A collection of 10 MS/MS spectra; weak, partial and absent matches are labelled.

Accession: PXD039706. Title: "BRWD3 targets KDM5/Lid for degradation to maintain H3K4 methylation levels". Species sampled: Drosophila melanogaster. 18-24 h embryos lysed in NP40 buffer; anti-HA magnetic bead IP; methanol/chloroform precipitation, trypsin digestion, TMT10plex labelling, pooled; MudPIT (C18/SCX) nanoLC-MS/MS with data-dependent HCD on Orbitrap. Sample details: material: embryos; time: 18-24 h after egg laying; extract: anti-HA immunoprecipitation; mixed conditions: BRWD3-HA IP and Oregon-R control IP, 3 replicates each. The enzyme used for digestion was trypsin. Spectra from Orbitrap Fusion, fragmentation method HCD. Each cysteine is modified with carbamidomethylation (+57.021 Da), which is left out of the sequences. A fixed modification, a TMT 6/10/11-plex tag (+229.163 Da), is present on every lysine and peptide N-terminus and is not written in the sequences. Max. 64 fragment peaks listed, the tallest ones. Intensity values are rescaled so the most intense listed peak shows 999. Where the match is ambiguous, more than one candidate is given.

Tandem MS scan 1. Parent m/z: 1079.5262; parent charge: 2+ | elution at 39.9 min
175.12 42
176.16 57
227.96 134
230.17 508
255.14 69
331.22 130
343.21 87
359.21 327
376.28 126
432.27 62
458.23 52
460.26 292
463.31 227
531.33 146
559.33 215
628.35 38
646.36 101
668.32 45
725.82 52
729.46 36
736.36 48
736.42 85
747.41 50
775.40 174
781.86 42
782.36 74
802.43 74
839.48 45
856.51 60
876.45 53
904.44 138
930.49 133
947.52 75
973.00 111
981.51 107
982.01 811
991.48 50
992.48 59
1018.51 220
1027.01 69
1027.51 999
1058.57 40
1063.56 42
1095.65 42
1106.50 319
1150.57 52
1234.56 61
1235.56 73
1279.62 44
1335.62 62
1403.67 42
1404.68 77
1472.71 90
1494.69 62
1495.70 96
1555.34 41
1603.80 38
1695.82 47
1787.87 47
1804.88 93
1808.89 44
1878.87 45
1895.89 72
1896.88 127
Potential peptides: not identified
Observed mass: 2157.038 Da

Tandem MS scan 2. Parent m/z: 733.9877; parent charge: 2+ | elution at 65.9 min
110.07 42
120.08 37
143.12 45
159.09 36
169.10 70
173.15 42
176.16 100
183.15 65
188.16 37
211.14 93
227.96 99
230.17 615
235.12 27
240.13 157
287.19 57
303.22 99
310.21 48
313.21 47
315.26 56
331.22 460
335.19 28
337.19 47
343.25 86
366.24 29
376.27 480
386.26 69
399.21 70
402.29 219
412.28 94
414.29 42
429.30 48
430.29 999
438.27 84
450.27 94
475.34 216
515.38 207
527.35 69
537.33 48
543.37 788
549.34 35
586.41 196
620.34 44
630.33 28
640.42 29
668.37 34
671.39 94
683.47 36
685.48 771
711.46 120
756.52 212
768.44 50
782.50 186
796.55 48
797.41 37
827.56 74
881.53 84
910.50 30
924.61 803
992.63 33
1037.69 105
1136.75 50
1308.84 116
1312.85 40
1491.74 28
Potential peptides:
  TVIPAAPLVK 0.98
Modified residues: only the fixed ones
Monoisotopic mass: 1465.9638 Da
Observed mass: 1465.961 Da
Explained peaks:
m/z 430.29: b2
m/z 924.61: y7
m/z 543.37: b3
m/z 685.48: y4
m/z 230.17: cleaved tag
m/z 376.27: y1
m/z 331.22: b1
m/z 402.29: a2
m/z 475.34: y2
m/z 756.52: y5
m/z 515.38: a3
m/z 782.50: b6
m/z 240.13: int PAA
m/z 711.46: b5
m/z 1037.69: y8
m/z 303.22: a1
m/z 450.27: int PAAPL
m/z 412.28: b2-H2O
m/z 211.14: int IP
m/z 827.56: y6
m/z 169.10: int PA
m/z 183.15: int IP-CO
m/z 1136.75: y9
m/z 310.21: int VIP
m/z 337.19: int PAAP
m/z 683.47: a5
m/z 549.34: int PAAPLV
m/z 992.63: b8
m/z 640.42: b4

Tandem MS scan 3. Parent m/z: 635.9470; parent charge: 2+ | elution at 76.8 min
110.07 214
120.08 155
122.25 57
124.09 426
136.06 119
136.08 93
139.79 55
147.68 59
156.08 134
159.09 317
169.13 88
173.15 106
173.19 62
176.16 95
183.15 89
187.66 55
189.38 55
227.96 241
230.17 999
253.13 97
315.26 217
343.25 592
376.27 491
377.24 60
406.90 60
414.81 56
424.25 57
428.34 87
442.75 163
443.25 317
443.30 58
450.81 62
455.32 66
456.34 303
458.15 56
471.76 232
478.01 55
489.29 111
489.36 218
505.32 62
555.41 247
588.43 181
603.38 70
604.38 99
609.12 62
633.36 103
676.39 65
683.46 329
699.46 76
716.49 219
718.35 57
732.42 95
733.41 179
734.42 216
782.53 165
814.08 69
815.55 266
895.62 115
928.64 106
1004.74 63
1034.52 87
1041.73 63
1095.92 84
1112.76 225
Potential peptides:
  LIVQVLK 0.85
  none of these 0.15
Modified residues: only the fixed ones
Monoisotopic mass: 1269.8790 Da
Protein's organism: Drosophila melanogaster
Observed mass: 1269.879 Da
Explained peaks:
m/z 230.17: cleaved tag
m/z 343.25: b1
m/z 376.27: y1
m/z 683.46: b4
m/z 456.34: b2
m/z 815.55: y5
m/z 555.41: b3
m/z 716.49: y4
m/z 489.36: y2
m/z 315.26: a1
m/z 588.43: y3
m/z 782.53: b5
m/z 895.62: b6
m/z 928.64: y6
m/z 428.34: a2
m/z 699.46: y4-NH3

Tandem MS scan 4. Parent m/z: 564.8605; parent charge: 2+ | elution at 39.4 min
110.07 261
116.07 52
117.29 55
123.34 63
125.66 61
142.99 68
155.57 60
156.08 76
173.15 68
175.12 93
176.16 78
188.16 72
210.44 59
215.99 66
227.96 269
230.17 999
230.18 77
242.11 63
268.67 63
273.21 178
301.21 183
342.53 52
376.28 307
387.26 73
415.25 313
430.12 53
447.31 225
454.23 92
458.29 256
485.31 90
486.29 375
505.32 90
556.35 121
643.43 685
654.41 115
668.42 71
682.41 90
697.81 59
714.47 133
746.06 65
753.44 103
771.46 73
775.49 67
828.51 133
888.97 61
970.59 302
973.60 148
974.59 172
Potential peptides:
  ANAPVAK 0.60
  none of these 0.40
Observed mass: 1127.706 Da
Explained peaks:
m/z 230.17: cleaved tag
m/z 643.43: y4
m/z 486.29: b3
m/z 415.25: b2
m/z 376.28: y1
m/z 458.29: a3
m/z 447.31: y2
m/z 301.21: b1
m/z 273.21: a1
m/z 714.47: y5
m/z 828.51: y6
m/z 556.35: p-NH3++
m/z 654.41: a5
m/z 753.44: b6
m/z 682.41: b5
m/z 387.26: a2

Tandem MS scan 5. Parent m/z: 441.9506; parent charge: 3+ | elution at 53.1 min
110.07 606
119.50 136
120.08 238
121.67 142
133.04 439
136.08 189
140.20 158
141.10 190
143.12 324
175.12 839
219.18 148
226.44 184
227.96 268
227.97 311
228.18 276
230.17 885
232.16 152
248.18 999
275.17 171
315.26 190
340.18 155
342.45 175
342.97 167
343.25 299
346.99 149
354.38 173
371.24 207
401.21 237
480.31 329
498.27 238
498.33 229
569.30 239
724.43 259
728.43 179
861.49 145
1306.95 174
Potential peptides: unknown
Observed mass: 1322.830 Da

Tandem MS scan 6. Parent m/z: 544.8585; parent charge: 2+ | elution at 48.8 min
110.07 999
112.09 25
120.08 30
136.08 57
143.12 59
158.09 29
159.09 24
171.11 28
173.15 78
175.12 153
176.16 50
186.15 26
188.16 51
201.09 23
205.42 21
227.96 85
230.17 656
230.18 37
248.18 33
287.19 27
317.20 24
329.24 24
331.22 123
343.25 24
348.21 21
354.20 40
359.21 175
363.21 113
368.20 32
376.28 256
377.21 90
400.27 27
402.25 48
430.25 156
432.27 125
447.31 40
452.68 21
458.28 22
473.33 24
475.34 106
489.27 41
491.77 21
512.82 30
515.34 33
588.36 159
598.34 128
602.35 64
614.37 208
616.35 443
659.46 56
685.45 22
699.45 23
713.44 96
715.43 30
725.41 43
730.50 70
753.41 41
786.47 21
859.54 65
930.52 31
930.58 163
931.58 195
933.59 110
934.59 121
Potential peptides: no reliable match
Observed mass: 1087.702 Da

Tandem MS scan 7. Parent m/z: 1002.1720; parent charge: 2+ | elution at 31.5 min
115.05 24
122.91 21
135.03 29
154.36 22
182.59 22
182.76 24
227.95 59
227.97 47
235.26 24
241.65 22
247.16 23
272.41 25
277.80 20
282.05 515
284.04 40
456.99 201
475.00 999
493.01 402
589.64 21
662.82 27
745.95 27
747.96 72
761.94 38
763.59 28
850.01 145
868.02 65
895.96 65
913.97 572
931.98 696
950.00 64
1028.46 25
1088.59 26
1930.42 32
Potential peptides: unassigned
Observed mass: 2002.329 Da

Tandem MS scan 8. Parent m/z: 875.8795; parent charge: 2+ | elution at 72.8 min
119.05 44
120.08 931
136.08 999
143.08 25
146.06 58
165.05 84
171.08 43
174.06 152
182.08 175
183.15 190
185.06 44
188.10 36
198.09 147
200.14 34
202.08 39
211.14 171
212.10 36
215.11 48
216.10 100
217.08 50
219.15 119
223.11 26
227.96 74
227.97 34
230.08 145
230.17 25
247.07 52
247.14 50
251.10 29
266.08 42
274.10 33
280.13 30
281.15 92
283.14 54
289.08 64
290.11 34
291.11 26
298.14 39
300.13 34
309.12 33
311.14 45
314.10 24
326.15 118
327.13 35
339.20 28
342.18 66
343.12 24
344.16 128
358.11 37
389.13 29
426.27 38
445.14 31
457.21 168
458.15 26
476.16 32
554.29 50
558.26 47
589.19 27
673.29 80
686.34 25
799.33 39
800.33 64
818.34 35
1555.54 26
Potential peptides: no peptide assigned
Observed mass: 1749.744 Da

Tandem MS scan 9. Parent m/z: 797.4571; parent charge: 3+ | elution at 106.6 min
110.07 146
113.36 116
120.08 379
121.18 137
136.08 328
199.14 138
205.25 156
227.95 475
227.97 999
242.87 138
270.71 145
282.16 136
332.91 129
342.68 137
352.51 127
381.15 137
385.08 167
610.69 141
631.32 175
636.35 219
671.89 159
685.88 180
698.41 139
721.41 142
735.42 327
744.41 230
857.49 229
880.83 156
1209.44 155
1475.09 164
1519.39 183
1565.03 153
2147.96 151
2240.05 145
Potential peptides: unassigned
Observed mass: 2389.349 Da

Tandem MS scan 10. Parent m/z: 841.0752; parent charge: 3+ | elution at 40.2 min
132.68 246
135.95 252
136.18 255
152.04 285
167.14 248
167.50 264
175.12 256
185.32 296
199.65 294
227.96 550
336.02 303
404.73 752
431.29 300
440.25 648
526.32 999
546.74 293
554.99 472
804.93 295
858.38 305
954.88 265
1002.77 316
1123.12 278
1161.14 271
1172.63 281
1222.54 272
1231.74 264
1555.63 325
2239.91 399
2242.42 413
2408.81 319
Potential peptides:
  GAPAPAGGAAAGGAGSAAGNSHNDMVR 0.60
  none of these 0.40
Observed mass: 2520.204 Da
Explained peaks:
m/z 526.32: b4
m/z 858.38: y7
m/z 175.12: y1